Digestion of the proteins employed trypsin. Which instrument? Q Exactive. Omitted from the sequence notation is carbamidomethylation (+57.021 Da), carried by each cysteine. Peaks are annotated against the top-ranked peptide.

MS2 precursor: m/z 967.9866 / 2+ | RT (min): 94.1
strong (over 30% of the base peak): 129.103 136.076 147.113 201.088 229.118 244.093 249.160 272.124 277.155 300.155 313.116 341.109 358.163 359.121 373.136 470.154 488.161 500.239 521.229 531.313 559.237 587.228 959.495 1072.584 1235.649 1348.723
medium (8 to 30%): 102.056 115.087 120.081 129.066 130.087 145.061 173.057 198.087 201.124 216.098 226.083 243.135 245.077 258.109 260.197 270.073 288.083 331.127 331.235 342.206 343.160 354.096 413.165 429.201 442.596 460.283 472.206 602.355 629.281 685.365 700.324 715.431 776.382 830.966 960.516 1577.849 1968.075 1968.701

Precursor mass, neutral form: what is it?
In daltons, 1933.959, from (m/z − 1.00728) × 2.

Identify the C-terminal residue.
Residue: lysine (K).

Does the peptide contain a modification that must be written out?
Reportable modification: yes; deamidation on N2.

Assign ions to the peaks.
102.056  immonium E
129.066  int GA
129.103  y1-18
130.087  y1-17
136.076  immonium Y
145.061  int N[Deamidated]G-28
147.113  y1
173.057  int N[Deamidated]G
201.088  int AE
201.124  int EV-28
229.118  int EV
243.135  int LE
244.093  int N[Deamidated]GA
245.077  int ED
249.160  int LY-28
258.109  int GAE
260.197  y2
270.073  b3-18
272.124  int AAE
277.155  int LY
288.083  b3
300.155  int AEV
331.127  a4
331.235  y3
341.109  b4-18
343.160  int AAEA
358.163  int LED
359.121  b4
373.136  int N[Deamidated]GAE
429.201  int EDLA
460.283  y4
470.154  b5-18
488.161  b5
531.313  y5
559.237  a6
587.228  b6
602.355  y6
700.324  b7
715.431  y7
959.495  y9
1072.584  y10
1235.649  y11
1348.723  y12

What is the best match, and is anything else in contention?
DN[Deamidated]GAEVLYLEDLAAEAIK
Chance of being right: 98%

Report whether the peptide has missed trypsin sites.
Count: 0.

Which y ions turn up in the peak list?
y1, y2, y3, y4, y5, y6, y7, y9, y10, y11 and y12.